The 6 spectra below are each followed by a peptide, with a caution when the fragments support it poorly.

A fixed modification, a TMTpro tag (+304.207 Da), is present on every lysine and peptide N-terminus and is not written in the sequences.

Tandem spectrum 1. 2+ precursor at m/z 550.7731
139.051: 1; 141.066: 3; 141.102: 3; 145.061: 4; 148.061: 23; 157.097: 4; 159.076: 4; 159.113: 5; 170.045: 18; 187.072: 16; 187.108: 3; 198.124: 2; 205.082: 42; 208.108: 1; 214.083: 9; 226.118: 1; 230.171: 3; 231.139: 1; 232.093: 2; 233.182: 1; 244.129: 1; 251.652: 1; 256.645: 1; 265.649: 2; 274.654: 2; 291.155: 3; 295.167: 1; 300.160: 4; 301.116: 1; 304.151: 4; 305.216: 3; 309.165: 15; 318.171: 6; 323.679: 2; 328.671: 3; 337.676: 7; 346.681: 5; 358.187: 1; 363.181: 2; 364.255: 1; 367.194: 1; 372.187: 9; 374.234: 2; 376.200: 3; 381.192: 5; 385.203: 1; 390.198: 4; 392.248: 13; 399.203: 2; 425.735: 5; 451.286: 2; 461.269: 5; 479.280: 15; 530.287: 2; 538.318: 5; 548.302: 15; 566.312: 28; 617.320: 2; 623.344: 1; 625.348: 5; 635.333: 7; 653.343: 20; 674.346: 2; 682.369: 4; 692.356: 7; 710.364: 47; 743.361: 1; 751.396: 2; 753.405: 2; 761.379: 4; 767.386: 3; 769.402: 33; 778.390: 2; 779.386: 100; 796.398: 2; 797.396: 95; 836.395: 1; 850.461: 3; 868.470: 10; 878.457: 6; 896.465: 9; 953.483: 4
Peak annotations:
SG internal: 145.061
y1: 148.061
VG internal: 157.097
SV-28 internal: 159.113
y2-18: 187.072
SV internal: 187.108
y2: 205.082
SSG-18 internal: 214.083
GSV-18 internal: 226.118
SSG internal: 232.093
GSV internal: 244.129
y3: 304.151
cleaved tag: 305.216
a1: 364.255
b1: 392.248
a2: 451.286
b2-18: 461.269
b2: 479.280
a3: 538.318
b3-18: 548.302
b3: 566.312
a4: 625.348
b4-18: 635.333
b4: 653.343
a5: 682.369
b5-18: 692.356
b5: 710.364
a6: 769.402
b6-18: 779.386
b6: 797.396
a7: 868.470
b7-18: 878.457
b7: 896.465
b8: 953.483
Possible identities: {"SSSSGSVGE": "99%"}
Precursor mass error: -0.1 ppm; Intensity explained: 78%; Organism: Homo sapiens; Precursor neutral mass: 1099.532 Da

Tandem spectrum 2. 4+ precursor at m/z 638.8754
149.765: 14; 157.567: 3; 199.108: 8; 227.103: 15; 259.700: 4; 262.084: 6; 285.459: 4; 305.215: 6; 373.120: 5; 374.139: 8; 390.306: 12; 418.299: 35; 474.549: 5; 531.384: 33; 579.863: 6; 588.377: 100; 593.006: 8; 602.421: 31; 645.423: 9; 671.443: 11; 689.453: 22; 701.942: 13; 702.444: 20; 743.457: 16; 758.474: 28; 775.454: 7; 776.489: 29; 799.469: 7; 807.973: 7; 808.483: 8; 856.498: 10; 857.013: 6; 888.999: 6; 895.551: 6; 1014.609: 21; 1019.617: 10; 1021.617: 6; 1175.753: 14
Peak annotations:
PT internal: 199.108
PE internal: 227.103
M[+15.9949]N internal: 262.084
cleaved tag: 305.215
PEM[+15.9949] internal: 374.139
a1: 390.306
b1: 418.299
b2: 531.384
y8-17^2: 579.863
y8^2: 588.377
b3: 602.421
b4-18: 671.443
b4: 689.453
y10^2: 701.942
y10^2 13C: 702.444
y11-64^2: 743.457
b5-18: 758.474
y11^2: 775.454
b5: 776.489
y8: 1175.753
Possible identities: {"IIASSPEM[+15.9949]NLPTVSALRK picked at isotope +1": "85%", "anything else": "15%"}
Intensity explained: 75%; Organism: Homo sapiens; Precursor neutral mass: 2551.472 Da (M+1 peak)

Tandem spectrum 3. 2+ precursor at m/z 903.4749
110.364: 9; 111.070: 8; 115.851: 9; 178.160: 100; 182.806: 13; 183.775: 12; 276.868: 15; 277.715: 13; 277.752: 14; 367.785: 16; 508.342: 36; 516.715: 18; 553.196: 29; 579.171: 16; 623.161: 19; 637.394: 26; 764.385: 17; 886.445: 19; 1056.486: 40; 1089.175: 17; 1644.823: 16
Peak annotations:
y2: 508.342
y3: 637.394
b4: 764.385
b6: 1056.486
Possible identities: {"EESNYELEGK": "80%", "anything else": "20%"}
Precursor neutral mass: 1804.935 Da

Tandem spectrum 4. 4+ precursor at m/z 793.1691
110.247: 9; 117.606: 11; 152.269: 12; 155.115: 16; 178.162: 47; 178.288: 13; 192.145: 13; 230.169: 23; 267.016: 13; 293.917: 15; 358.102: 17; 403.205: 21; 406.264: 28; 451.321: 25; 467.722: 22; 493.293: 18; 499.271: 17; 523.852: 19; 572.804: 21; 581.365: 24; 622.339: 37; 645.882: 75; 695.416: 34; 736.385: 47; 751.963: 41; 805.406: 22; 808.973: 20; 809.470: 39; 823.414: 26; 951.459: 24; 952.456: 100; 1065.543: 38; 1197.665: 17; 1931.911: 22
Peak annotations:
b1: 406.264
y1: 451.321
b2: 493.293
y3^2: 523.852
y4^2: 581.365
b3: 622.339
y5^2: 645.882
y6^2: 695.416
b4: 736.385
y7^2: 751.963
b5-18: 805.406
y8^2: 809.470
b5: 823.414
b6: 952.456
b7: 1065.543
Possible identities: {"TSQ[+0.9840]NSELNNMQDLVEDYKK": "90%", "TSQN[+0.9840]SELNNMQDLVEDYKK": "10%"}
Positional isomers that this scan does not fully resolve.
Precursor mass error: +1.3 ppm; Intensity explained: 62%; Organism: Homo sapiens; Precursor neutral mass: 3168.647 Da

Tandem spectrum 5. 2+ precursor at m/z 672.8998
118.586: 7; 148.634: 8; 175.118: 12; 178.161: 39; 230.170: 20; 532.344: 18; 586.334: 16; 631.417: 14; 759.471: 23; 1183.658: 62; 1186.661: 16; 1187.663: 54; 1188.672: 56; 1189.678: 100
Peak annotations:
y1: 175.118
b3: 532.344
y6: 586.334
b4: 631.417
b5: 759.471
Possible identities: {"GGLVQPGGSLR": "90%"}
Precursor mass error: +0.3 ppm; Intensity explained: 19%; Precursor neutral mass: 1343.785 Da

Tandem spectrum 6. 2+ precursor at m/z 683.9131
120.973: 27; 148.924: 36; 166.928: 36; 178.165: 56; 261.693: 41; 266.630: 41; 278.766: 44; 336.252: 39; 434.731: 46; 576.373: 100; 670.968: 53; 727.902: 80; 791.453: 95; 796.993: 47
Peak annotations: -
Possible identities: not identified
Precursor neutral mass: 1365.812 Da

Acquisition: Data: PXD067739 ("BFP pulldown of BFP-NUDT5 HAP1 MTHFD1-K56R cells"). The specimen is from Homo sapiens. The study looks for proteins that interact with NUDT5 by pulling down BFP-tagged NUDT5 from HAP1 cells carrying the MTHFD1 K56R mutation. Cells were grown in full IMDM, IMDM with dialysed FBS, or dialysed medium with adenosine; a catalytically inactive NUDT5 E112Q variant was also tested, and NUDT5 knockout cells served as control. Samples were in duplicate and multiplexed with TMT. BFP immunoprecipitation, FASP digestion, TMT labelling, pooling, high-pH fractionation into six fractions; nanoLC C18 30 min gradient on Orbitrap Fusion Lumos, DDA with HCD MS2 and a targeted inclusion list. Sample details: strain: HAP1; material: cells; genotype: MTHFD1 K56R; extract: BFP pulldown. Digestion was done with trypsin. Instrument: Orbitrap Fusion Lumos, HCD.